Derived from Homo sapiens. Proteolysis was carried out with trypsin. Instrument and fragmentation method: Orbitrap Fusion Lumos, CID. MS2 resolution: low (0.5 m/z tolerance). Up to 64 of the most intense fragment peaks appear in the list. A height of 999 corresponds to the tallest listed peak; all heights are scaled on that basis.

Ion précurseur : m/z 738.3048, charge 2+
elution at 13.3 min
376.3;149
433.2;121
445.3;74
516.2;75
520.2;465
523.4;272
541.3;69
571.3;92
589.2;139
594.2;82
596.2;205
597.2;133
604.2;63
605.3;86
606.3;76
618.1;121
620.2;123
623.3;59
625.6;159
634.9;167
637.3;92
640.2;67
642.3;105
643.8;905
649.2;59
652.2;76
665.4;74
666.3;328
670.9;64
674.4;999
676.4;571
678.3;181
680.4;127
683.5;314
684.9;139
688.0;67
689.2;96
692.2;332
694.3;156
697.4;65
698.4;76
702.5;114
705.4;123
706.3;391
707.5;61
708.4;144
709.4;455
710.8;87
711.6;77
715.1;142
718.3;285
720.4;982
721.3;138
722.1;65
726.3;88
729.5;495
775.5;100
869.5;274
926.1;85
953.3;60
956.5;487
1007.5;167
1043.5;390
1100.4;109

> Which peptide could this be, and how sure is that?
[Acetyl]-M[Oxidation]DQSSEGC[Carbamidomethyl]M[Oxidation]K[TMT6plex]
Confidence in the match: very high
Other contenders: -

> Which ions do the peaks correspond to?
376.3 y1 | 433.2 b3 | 520.2 b4 | 523.4 y2 | 589.2 b5-18 | 643.8 y9^2+ | 665.4 y3-18 | 683.5 y3 | 718.3 b6-18 | 729.5 precursor-18^2+ | 869.5 y5 | 953.3 b8 | 956.5 y6 | 1043.5 y7 | 1100.4 b9